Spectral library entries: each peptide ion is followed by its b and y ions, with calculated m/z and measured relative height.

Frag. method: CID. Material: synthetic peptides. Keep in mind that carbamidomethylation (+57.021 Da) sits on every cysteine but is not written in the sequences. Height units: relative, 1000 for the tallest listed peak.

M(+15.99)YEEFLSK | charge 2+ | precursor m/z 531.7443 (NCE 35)
(234.145, 250) = y2;(247.652, 10) = y4^2;(311.106, 240) = b2;
(312.174, 40) = y5^2;(347.229, 220) = y3;(376.695, 10) = y6^2;
(440.149, 230) = b3;(458.227, 30) = y7^2;(494.297, 280) = y4;
(569.191, 80) = b4;(623.340, 530) = y5;(716.260, 50) = b5;
(752.383, 1000) = y6;(829.344, 130) = b6;(915.446, 160) = y7;
(916.376, 120) = b7

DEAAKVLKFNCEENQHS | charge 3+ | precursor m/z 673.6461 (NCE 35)
(243.109, 102) = y2;(245.077, 305) = b2;(316.114, 356) = b3;
(371.167, 34) = y3;(387.151, 203) = b4;(452.167, 51) = y7^2;
(485.210, 102) = y4;(501.785, 51) = b9^2;(509.188, 34) = y8^2;
(515.246, 85) = b5;(558.806, 51) = b10^2;(582.722, 68) = y9^2;
(614.253, 390) = y5;(638.821, 763) = b11^2;(646.770, 254) = y10^2;
(703.312, 407) = y11^2;(727.398, 390) = b7;(743.295, 339) = y6;
(752.846, 729) = y12^2;(767.864, 153) = b13^2;(816.894, 763) = y13^2;
(824.885, 237) = b14^2;(852.412, 525) = y14^2;(855.493, 153) = b8;
(887.931, 627) = y15^2;(888.915, 1000) = b15^2;(903.326, 169) = y7;
(957.444, 34) = b16^2;(1002.562, 51) = b9;(1017.369, 136) = y8;
(1116.605, 17) = b10;(1164.438, 119) = y9;(1292.532, 17) = y10

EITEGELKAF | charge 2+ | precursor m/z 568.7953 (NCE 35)
(166.086, 310) = y1;(237.123, 810) = y2;(243.134, 210) = b2;
(344.182, 40) = b3;(365.218, 720) = y3;(397.208, 30) = y7^2;
(447.732, 500) = y8^2;(450.737, 80) = b8^2;(473.224, 130) = b4;
(478.302, 730) = y4;(486.256, 360) = b9^2;(504.274, 30) = y9^2;
(530.246, 80) = b5;(607.345, 140) = y5;(659.288, 150) = b6;
(664.366, 1000) = y6;(772.372, 310) = b7;(793.409, 320) = y7;
(894.457, 840) = y8;(900.467, 750) = b8;(971.504, 640) = b9

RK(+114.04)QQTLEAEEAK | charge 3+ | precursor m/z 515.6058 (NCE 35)
(174.100, 10) = y3^2;(200.127, 20) = b2^2;(218.150, 220) = y2;
(264.156, 60) = b3^2;(328.185, 70) = b4^2;(338.661, 20) = y6^2;
(347.193, 100) = y3;(378.709, 240) = b5^2;(395.203, 120) = y7^2;
(399.246, 70) = b2;(435.251, 590) = b6^2;(445.727, 40) = y8^2;
(476.235, 200) = y4;(499.773, 360) = b7^2;(509.756, 570) = y9^2;
(527.305, 110) = b3;(535.291, 100) = b8^2;(547.272, 430) = y5;
(599.812, 80) = b9^2;(655.363, 450) = b4;(664.334, 450) = b10^2;
(676.315, 1000) = y6;(694.854, 30) = y11^2;(699.852, 120) = b11^2;
(756.411, 70) = b5;(789.399, 380) = y7;(869.495, 20) = b6;
(890.447, 120) = y8;(1018.505, 10) = y9

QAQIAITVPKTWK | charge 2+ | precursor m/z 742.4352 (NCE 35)
(328.162, 170) = b3;(333.192, 50) = y2;(434.240, 90) = y3;
(441.246, 90) = b4;(486.797, 10) = y8^2;(512.283, 180) = b5;
(522.316, 50) = y9^2;(525.819, 10) = b10^2;(562.335, 20) = y4;
(576.343, 20) = b11^2;(578.858, 50) = y10^2;(625.367, 170) = b6;
(642.887, 120) = y11^2;(659.388, 1000) = y5;(669.382, 160) = b12^2;
(678.406, 90) = y12^2;(726.414, 130) = b7;(758.456, 310) = y6;
(825.483, 100) = b8;(859.504, 880) = y7;(922.536, 20) = b9;
(972.588, 680) = y8;(1043.625, 870) = y9;(1151.678, 50) = b11;
(1156.709, 240) = y10;(1284.767, 90) = y11;(1337.758, 100) = b12;
(1355.805, 30) = y12

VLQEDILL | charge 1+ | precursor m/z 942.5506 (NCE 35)
(341.218, 20) = b3;(358.270, 30) = y3;(470.261, 30) = b4;
(585.288, 90) = b5;(602.340, 10) = y5;(698.372, 650) = b6;
(730.398, 60) = y6;(811.456, 1000) = b7

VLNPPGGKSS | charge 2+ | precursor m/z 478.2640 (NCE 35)
(193.082, 30) = y2;(213.160, 270) = b2;(218.114, 10) = y5^2;
(266.640, 30) = y6^2;(315.166, 40) = y7^2;(327.203, 430) = b3;
(372.188, 610) = y8^2;(378.198, 60) = y4;(382.227, 30) = b8^2;
(424.255, 170) = b4;(425.743, 950) = b9^2;(428.730, 60) = y9^2;
(435.220, 60) = y5;(532.273, 120) = y6;(578.330, 10) = b6;
(629.325, 1000) = y7;(635.351, 10) = b7;(743.368, 580) = y8;
(763.446, 60) = b8;(850.478, 50) = b9;(856.452, 30) = y9

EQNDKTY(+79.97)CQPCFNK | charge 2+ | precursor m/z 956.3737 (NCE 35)
(408.224, 60) = y3;(487.178, 50) = b4;(568.255, 60) = y4;
(615.273, 20) = b5;(624.224, 20) = b9^2;(649.241, 30) = y9^2;
(665.308, 1000) = y5;(713.288, 590) = y10^2;(716.321, 60) = b6;
(770.802, 90) = y11^2;(793.366, 150) = y6;(826.299, 50) = b12^2;
(827.823, 280) = y12^2;(883.321, 310) = b13^2;(891.852, 630) = y13^2;
(959.351, 10) = b7;(1119.381, 40) = b8;(1196.426, 180) = y8;
(1247.440, 170) = b9;(1297.474, 440) = y9;(1425.569, 100) = y10;
(1504.523, 20) = b11;(1540.596, 10) = y11;(1765.635, 40) = b13

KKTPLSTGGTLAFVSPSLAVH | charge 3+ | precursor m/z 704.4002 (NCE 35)
(255.145, 40) = y2;(257.197, 10) = b2;(312.179, 40) = y6^2;
(326.182, 40) = y3;(355.695, 20) = y7^2;(358.245, 20) = b3;
(405.229, 10) = y8^2;(439.266, 50) = y4;(478.764, 40) = y9^2;
(486.280, 40) = b10^2;(514.282, 20) = y10^2;(526.298, 70) = y5;
(542.822, 260) = b11^2;(568.382, 40) = b5;(570.824, 60) = y11^2;
(578.340, 430) = b12^2;(621.348, 30) = y12^2;(623.351, 680) = y6;
(651.874, 1000) = b13^2;(655.414, 50) = b6;(678.370, 30) = y14^2;
(710.383, 290) = y7;(728.893, 10) = y15^2;(744.925, 870) = b15^2;
(756.461, 60) = b7;(772.409, 10) = y16^2;(793.451, 40) = b16^2;
(809.452, 640) = y8;(813.483, 20) = b8;(828.951, 20) = y17^2;
(836.967, 30) = b17^2;(870.504, 20) = b9;(877.478, 60) = y18^2;
(893.509, 20) = b18^2;(928.002, 30) = y19^2;(929.028, 100) = b19^2;
(956.520, 540) = y9;(971.552, 40) = b10;(978.562, 270) = b20^2;
(992.049, 30) = y20^2;(1027.557, 280) = y10;(1084.636, 60) = b11;
(1140.641, 20) = y11;(1155.673, 90) = b12;(1302.742, 20) = b13;
(1401.810, 10) = b14

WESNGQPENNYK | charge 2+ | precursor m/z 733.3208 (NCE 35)
(310.176, 20) = y2;(316.129, 100) = b2;(403.161, 40) = b3;
(424.219, 40) = y3;(517.204, 20) = b4;(538.262, 110) = y4;
(574.226, 30) = b5;(575.760, 40) = y10^2;(640.281, 20) = y11^2;
(667.305, 110) = y5;(702.284, 220) = b6;(764.357, 1000) = y6;
(892.416, 30) = y7;(928.380, 20) = b8;(949.437, 100) = y8;
(1042.422, 10) = b9;(1063.480, 60) = y9;(1150.512, 280) = y10;
(1156.465, 20) = b10;(1279.555, 20) = y11;(1319.529, 10) = b11

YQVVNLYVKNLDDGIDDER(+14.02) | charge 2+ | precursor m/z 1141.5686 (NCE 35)
(318.177, 50) = y2;(391.198, 110) = b3;(433.204, 130) = y3;
(490.266, 70) = b4;(548.231, 60) = y4;(554.313, 20) = b9^2;
(604.309, 20) = b5;(701.844, 20) = y12^2;(717.393, 120) = b6;
(718.337, 1000) = y6;(783.376, 20) = y13^2;(833.364, 590) = y7;
(880.456, 130) = b7;(896.939, 140) = y15^2;(946.473, 220) = y16^2;
(948.391, 210) = y8;(979.525, 160) = b8;(996.008, 230) = y17^2;
(1060.037, 30) = y18^2;(1061.475, 210) = y9;(1107.620, 50) = b9;
(1175.517, 650) = y10;(1221.663, 80) = b10;(1303.612, 560) = y11;
(1334.747, 100) = b11;(1402.681, 380) = y12;(1449.774, 420) = b12;
(1564.801, 580) = b13;(1565.744, 860) = y13;(1678.828, 90) = y14;
(1734.906, 20) = b15;(1792.871, 130) = y15;(1849.933, 110) = b16;
(1891.940, 30) = y16;(1964.960, 250) = b17

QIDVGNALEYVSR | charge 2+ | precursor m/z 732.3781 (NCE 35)
(242.150, 30) = b2;(262.151, 350) = y2;(357.177, 40) = b3;
(361.219, 430) = y3;(419.227, 20) = y7^2;(456.245, 30) = b4;
(476.248, 20) = y8^2;(504.759, 40) = y9^2;(513.267, 20) = b5;
(524.283, 870) = y4;(554.293, 60) = y10^2;(627.310, 430) = b6;
(653.325, 1000) = y5;(668.349, 70) = y12^2;(698.347, 410) = b7;
(766.409, 830) = y6;(811.431, 610) = b8;(837.446, 800) = y7;
(940.473, 720) = b9;(951.489, 40) = y8;(1008.511, 40) = y9;
(1103.537, 410) = b10;(1202.605, 780) = b11;(1222.606, 60) = y11;
(1289.637, 250) = b12;(1335.690, 10) = y12